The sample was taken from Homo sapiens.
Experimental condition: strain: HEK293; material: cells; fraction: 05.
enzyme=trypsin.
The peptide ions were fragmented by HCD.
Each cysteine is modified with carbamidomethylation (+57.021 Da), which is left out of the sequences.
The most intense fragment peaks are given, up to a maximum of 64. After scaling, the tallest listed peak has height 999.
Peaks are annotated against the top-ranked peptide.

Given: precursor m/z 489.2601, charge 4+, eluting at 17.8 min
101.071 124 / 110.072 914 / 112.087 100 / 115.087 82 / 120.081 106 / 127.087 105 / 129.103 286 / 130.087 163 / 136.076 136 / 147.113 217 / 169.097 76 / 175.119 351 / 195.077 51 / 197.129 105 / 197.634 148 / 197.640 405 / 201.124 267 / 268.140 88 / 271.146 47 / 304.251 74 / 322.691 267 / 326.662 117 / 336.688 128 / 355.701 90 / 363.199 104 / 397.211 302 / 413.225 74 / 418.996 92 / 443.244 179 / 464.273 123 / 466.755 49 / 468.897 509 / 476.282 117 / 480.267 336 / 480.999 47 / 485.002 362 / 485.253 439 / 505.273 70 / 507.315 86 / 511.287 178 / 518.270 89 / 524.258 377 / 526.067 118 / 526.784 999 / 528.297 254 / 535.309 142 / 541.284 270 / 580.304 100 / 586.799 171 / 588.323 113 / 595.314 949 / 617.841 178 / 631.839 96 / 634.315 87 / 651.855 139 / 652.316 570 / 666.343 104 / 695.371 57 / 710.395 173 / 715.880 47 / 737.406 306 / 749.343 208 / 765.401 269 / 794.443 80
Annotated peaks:
101.071,imm. Q
110.072,imm. H
112.087,imm. R-NH3
175.119,y1
268.140,b2
326.662,b5++
355.701,y6++
363.199,y3
397.211,y10+++
413.225,int RQQ
476.282,y4
485.002,parent-NH3++++
485.253,parent-NH3++++ 13C
518.270,y9-NH3++
524.258,b4
526.784,y9++
541.284,int RQQQ
586.799,y10-NH3++
595.314,y10++
651.855,y11++
652.316,b5
710.395,y6
715.880,y12++
737.406,a6
765.401,b6
Best candidate: [Gln->pyro-Glu]-QRQQQLHGERPHLTSR, near certain, 99%
Modified residues: cyclisation to pyroglutamate on the N-terminus; Calculated monoisotopic mass: 1953.0041 Da; Precursor mass error: +3.7 ppm; Share of listed intensity explained: 56%; From protein: Coiled-coil domain-containing protein 137 (CCDC137, Q6PK04); Protein's organism: Homo sapiens; Order not fixed by the main ion series: Q1-R2, G8-R10, P11-H12, T14-S15